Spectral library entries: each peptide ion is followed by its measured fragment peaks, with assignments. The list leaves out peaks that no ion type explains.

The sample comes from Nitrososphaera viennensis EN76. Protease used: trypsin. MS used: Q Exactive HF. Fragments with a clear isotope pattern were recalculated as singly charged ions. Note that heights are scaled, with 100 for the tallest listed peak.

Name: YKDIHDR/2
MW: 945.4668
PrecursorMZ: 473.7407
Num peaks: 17
84.0813 17 immonium K-NH3
110.0716 5 immonium H
136.0757 37 immonium Y
158.0922 2 y1-NH3
175.1187 25 y1
275.1392 7 b2-NH3
290.1461 5 y2
292.1655 10 b2
383.6961 4 y6-NH3 2+
407.1927 7 b3
427.2044 14 y3
481.2050 2 int. DIHD
540.2884 30 y4
638.2881 6 y5-NH3
655.3156 100 y5
783.4099 39 y6
946.4756 28 prec
ID confidence: confident, 99%

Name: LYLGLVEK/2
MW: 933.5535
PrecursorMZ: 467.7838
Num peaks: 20
72.0812 15 immonium V
84.0449 4 immonium E-H2O
84.0810 6 immonium K-NH3
86.0968 100 immonium L/I
129.1020 11 y1-H2O
136.0755 75 immonium Y
147.1126 10 y1
185.1647 5 int. LV-CO
213.1599 4 int. LV
249.1594 57 a2
258.1441 8 y2-H2O
270.1812 5 int. GLV
276.1546 16 y2
277.1546 22 b2
284.1958 13 int. LGL
334.1758 4 int. YLG
375.2230 12 y3
545.3280 24 y5
658.4119 60 y6
821.4734 17 y7
ID confidence: confident, 99%

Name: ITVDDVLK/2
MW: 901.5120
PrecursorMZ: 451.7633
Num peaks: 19
72.0812 9 immonium V
84.0811 3 immonium K-NH3
86.0968 100 immonium L/I
129.1020 6 y1-H2O
130.0862 4 y1-NH3
147.1125 6 y1
173.1287 4 int. TV-CO
187.1440 25 a2
201.1227 3 int. TV
215.1386 11 b2
260.1963 12 y2
330.1282 15 int. VDD
359.2645 3 y3
429.1973 3 int. VDDV
431.1757 4 int. TVDD
474.2901 4 y4
589.3175 11 y5
688.3861 28 y6
789.4330 27 y7
ID confidence: confident, 99%